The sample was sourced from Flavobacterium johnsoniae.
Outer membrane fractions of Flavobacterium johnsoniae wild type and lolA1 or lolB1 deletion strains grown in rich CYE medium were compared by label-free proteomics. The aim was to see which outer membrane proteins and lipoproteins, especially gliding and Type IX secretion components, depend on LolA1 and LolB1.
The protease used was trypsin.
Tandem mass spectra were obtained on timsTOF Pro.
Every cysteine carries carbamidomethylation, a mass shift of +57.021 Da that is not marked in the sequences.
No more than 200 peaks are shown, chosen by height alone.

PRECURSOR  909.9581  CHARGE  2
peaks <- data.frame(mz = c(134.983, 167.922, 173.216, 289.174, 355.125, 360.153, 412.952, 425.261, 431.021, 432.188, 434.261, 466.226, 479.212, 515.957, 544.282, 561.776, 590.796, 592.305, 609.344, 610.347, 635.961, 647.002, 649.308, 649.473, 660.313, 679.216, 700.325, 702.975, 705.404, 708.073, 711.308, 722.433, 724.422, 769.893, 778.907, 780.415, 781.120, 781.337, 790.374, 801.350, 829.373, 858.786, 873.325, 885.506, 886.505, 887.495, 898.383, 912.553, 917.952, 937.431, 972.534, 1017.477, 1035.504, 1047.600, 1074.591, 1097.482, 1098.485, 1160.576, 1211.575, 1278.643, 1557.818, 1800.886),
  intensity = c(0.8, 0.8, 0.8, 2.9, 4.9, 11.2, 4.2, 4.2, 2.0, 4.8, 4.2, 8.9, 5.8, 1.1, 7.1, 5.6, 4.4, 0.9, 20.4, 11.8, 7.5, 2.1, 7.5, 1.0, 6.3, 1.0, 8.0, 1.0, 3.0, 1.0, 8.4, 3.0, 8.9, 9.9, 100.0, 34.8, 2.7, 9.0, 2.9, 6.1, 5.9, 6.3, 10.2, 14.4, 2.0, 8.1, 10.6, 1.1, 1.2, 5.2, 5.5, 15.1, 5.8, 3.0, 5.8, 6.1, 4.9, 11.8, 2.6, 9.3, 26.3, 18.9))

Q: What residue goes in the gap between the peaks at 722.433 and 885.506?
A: Observed 163.073, residue mass 163.063, matched to tyrosine (Y).

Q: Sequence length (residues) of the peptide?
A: The peptide is 16 residues long.

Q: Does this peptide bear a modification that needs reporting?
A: No, none.

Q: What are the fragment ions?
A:
mz,ion
778.907,y14(2+)
609.344,y5
885.506,y7
610.347,y5+i
360.153,b3
769.893,y14-18(2+)
544.282,b5
1097.482,b10
829.373,b8-18
972.534,y8
1098.485,b10+i
425.261,y3
722.433,y6
705.404,y6-17
886.505,y7+i

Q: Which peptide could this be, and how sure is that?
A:
  DFPALDSTSYLSPHLR: confident, 99%